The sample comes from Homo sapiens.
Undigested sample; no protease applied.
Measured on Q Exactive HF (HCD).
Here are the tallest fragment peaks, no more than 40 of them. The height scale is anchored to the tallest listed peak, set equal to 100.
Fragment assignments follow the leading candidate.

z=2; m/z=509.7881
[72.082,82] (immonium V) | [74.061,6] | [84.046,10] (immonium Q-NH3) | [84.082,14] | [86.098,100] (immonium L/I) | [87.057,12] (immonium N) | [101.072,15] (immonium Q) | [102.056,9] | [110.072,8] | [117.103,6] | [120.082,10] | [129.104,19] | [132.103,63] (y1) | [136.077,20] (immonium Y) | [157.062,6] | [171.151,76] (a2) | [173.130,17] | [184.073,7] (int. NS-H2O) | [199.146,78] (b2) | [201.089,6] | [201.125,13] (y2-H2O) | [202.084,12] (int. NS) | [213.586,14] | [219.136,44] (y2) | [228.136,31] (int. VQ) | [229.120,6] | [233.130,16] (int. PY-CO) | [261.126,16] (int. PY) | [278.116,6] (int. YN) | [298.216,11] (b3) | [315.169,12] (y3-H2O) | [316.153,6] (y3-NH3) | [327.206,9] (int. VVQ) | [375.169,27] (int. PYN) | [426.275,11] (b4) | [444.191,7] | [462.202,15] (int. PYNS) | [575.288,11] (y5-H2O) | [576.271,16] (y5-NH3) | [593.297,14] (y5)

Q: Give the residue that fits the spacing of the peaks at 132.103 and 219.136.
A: Observed 87.033, residue mass 87.032, matched to serine (S).

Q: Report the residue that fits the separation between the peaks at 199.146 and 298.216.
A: Gap of 99.070 observed, consistent with residue mass 99.068 for valine (V).

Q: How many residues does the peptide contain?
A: It contains 9 residues.

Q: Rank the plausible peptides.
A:
  VVVQPYNSL (0.99)